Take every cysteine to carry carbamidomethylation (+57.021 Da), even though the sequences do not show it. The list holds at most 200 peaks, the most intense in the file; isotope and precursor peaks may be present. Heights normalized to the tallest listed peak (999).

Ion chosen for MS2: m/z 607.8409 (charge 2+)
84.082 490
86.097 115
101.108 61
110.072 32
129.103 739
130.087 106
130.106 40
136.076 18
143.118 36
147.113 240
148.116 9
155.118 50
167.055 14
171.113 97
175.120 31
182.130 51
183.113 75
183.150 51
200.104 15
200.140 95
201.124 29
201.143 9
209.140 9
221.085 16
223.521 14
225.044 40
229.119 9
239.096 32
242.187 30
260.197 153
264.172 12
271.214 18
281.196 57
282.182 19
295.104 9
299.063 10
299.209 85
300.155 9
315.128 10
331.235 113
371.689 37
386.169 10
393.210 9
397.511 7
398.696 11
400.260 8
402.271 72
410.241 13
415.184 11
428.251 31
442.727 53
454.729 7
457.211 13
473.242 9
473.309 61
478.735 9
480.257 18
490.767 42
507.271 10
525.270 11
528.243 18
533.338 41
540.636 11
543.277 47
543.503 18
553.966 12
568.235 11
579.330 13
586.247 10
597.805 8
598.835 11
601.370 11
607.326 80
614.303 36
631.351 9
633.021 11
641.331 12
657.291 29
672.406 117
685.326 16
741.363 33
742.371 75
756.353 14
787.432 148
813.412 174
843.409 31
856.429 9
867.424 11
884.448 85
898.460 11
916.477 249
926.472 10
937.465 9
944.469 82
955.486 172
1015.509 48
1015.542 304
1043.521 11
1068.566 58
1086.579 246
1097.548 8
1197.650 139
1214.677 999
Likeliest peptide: KAVEDAQAAALK - 99%
Mods: none; Theoretical neutral mass: 1213.6667 Da; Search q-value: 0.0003; Source protein: Uncharacterized protein (SMACR_02671, A0A8S9A356); Position in protein: 124-135; Species: Sordaria macrospora
Explained peaks: 84.082 [immonium K-NH3], 86.097 [immonium L/I], 101.108 [a1], 129.103 [y1-H2O], 130.087 [y1-NH3], 130.106 [y1-H2O isotope], 143.118 [AV-CO internal], 147.113 [y1], 148.116 [y1 isotope], 171.113 [AV internal], 182.130 [b2-H2O], 183.113 [b2-NH3], 200.104 [AQ internal], 200.140 [b2], 201.124 [VE-CO internal], 201.143 [b2 isotope], 229.119 [VE internal], 242.187 [y2-H2O], 260.197 [y2], 271.214 [a3], 281.196 [b3-H2O], 282.182 [b3-NH3], 299.209 [b3], 300.155 [AVE internal], 315.128 [DAQ internal], 331.235 [y3], 371.689 [b7^2], 386.169 [DAQA internal], 398.696 [b8-NH3^2], 402.271 [y4], 410.241 [b4-H2O], 415.184 [AVED internal], 428.251 [b4], 442.727 [b9^2], 473.309 [y5], 525.270 [b5-H2O], 543.277 [b5], 598.835 [parent-H2O^2], 601.370 [y6], 672.406 [y7], 742.371 [b7], 787.432 [y8], 813.412 [b8], 867.424 [b9-NH3], 884.448 [b9], 898.460 [y9-H2O], 916.477 [y9], 955.486 [b10], 1015.542 [y10], 1068.566 [b11], 1086.579 [y11], 1214.677 [parent]

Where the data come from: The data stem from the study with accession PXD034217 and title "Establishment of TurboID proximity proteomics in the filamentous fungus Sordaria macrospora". Species: Sordaria macrospora. The enzyme used for digestion was trypsin. MS instrument: Q Exactive HF. The peak lists were processed by MaxQuant, which moves fragments of known charge to their 1+ m/z.